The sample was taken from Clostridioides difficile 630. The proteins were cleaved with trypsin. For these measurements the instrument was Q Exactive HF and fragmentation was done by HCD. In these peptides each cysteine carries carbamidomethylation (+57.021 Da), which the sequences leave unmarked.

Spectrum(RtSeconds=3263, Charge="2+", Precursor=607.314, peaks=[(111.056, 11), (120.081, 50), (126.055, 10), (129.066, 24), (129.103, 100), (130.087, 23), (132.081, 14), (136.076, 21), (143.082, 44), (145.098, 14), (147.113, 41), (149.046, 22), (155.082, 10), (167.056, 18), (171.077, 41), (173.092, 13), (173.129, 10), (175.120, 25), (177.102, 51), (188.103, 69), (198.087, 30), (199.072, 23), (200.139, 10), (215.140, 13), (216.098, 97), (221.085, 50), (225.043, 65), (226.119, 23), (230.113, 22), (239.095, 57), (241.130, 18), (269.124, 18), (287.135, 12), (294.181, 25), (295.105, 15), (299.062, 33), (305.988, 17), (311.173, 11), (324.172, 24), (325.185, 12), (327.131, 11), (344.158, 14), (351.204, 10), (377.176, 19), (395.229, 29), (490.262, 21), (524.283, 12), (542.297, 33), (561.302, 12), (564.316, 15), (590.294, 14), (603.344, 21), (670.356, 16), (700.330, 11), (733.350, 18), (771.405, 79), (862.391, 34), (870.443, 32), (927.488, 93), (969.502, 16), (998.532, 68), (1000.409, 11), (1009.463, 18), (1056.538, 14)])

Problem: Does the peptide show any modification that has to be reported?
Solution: No, there is none to report.

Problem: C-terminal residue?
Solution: That is lysine (K).

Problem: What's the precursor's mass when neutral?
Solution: Multiplying (m/z − 1.00728) by 2 gives a neutral mass of 1212.613 Da.

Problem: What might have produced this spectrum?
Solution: NTAGVTQFTFK, high

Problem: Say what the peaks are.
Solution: immonium F (120.081) | int AG (129.066) | y1-H2O (129.103) | y1-NH3 (130.087) | int TA-CO (145.098) | y1 (147.113) | int TA-H2O (155.082) | int TA (173.092) | a2 (188.103) | b2-H2O (198.087) | b2-NH3 (199.072) | b2 (216.098) | int TQ (230.113) | b3-H2O (269.124) | b3 (287.135) | y2 (294.181) | b4-NH3 (327.131) | b4 (344.158) | y3 (395.229) | y4-H2O (524.283) | y4 (542.297) | y5 (670.356) | y6 (771.405) | y8 (927.488) | y9 (998.532)